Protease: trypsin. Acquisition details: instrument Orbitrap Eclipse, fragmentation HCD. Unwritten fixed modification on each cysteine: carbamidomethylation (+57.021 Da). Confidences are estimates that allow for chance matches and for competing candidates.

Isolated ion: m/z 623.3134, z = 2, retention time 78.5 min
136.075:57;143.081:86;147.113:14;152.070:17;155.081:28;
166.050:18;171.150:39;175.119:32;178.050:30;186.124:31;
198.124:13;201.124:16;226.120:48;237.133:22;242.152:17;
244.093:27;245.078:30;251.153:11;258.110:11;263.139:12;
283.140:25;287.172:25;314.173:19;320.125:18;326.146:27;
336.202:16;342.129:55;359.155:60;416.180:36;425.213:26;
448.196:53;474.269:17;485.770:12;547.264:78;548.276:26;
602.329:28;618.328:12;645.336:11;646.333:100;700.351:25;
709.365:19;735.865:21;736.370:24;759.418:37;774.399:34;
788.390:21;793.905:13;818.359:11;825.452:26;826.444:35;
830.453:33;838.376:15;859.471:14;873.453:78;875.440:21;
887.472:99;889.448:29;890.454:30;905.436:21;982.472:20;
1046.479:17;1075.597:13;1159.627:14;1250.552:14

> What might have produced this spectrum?
1. YFHVVIAGPQD (prob. 0.99)

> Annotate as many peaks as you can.
imm. Y = 136.08; int(AGP) = 226.12; y2-H2O = 244.09; y2-NH3 = 245.08; a2 = 283.14; int(HVV) = 336.20; y3-NH3 = 342.13; y3 = 359.16; y4 = 416.18; b3 = 448.20; b4 = 547.26; b5 = 646.33; b6 = 759.42; b7 = 830.45; b8 = 887.47

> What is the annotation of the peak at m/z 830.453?
The m/z 830.453 peak is b7, meaning the first 7 residues (YFHVVIA), charge 1+.

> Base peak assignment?
Ion b5 is the peak at m/z 646.333: the first 5 residues (YFHVV), charge 1+.

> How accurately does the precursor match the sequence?
Computed m/z 623.3168, giving -5.4 ppm error.

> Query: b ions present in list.
b3, b4, b5, b6, b7 and b8.